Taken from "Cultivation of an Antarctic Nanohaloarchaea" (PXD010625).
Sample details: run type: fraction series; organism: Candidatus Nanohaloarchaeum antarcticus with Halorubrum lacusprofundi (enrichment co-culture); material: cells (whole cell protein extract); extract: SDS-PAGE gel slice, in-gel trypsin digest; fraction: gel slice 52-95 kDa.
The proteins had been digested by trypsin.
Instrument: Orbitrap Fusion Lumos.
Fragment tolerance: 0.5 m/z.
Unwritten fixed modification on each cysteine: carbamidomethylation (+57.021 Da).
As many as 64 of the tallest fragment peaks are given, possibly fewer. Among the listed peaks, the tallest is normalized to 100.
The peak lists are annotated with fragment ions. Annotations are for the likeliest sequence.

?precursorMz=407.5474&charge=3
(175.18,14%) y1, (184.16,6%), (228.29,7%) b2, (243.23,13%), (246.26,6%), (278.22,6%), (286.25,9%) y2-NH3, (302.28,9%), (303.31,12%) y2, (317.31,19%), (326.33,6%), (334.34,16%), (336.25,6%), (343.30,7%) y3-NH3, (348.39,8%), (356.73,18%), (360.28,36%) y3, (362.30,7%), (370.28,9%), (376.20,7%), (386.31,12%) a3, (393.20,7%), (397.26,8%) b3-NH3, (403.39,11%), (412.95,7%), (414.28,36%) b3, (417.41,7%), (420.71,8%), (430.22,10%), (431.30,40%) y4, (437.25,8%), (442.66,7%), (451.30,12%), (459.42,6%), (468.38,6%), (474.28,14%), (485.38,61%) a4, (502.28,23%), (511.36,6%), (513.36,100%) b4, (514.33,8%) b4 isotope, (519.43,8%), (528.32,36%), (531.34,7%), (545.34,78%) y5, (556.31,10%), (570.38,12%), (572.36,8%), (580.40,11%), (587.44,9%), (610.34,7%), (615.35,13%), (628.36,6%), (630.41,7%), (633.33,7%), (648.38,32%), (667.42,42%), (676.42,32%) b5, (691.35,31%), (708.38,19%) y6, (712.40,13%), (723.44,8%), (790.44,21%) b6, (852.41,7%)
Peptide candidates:
1. RAWVYNAGQR (99%)
Modified residues: none | Monoisotopic mass: 1219.6210 Da | Share of listed intensity explained: 48% | Backbone bonds with an ion: 8 of 9 | Observed mass: 1219.620 Da | Stretches of unproven order: R1-A2